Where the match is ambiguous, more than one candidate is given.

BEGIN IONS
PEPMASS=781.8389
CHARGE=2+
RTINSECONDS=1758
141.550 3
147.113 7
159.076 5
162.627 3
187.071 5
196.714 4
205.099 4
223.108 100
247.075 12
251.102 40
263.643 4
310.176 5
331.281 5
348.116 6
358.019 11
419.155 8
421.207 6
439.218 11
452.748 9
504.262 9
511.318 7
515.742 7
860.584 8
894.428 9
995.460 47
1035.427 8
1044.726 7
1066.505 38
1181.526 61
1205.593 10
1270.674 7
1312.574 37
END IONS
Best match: SYMDATD[Dehydrated]GSTIEYK
Confidence in the match: 0.55
Other candidates: SYMDATDGS[Dehydrated]TIEYK (confidence 0.25); SYMDATDGST[Dehydrated]IEYK (confidence 0.05)
Annotated peaks, taking the likeliest candidate: y1 = 147.113, internal DA-CO = 159.076, internal DA = 187.071, a2 = 223.108, internal MD = 247.075, b2 = 251.102, y2 = 310.176, y3-H2O = 421.207, y3 = 439.218, y8 = 894.428, y9 = 995.460, y10 = 1066.505, y11 = 1181.526, y12 = 1312.574

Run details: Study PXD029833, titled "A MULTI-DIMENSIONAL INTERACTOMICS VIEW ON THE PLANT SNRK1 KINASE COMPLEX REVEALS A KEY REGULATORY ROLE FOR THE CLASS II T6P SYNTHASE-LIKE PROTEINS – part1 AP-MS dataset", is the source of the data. The sample is from Arabidopsis thaliana. Proteins were subjected to digestion with trypsin.